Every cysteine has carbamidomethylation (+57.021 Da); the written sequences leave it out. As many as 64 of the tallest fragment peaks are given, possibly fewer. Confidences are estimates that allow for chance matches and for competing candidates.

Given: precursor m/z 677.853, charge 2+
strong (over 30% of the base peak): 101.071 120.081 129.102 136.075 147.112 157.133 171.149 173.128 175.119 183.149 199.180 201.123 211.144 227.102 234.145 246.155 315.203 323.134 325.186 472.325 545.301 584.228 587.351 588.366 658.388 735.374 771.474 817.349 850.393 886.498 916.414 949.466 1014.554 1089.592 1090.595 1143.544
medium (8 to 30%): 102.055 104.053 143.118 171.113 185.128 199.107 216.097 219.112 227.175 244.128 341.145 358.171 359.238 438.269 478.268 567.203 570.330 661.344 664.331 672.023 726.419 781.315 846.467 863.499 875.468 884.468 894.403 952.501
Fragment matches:
  175.119 y1
  246.155 y2
  359.238 y3
  472.325 y4
  587.351 y5
  658.388 y6
  771.474 y7
  886.498 y8
  1014.554 y9
  341.145 b3
  584.228 b5
  323.134 b3-H2O
  567.203 b5-NH3
  358.171 internal TQQ
  101.071 Q immonium
Peptide call: (pyro)-QTQQDLADLIAR (0.99)
Elemental formula: C57H95N17O21 | Bonds covered: 9 of 11 | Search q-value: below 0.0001 | Protein: DNA repair protein RecN (recN, A0A6N2W079) | Organism: Bacteroides intestinalis | Observed mass: 1353.691 Da | Residues whose order the peaks leave open: Q1-Q3

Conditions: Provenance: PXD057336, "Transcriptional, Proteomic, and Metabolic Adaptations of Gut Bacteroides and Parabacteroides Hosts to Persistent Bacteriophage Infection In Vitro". Cleaved with trypsin. The instrument was Orbitrap Exploris 480, and the fragmentation method was HCD.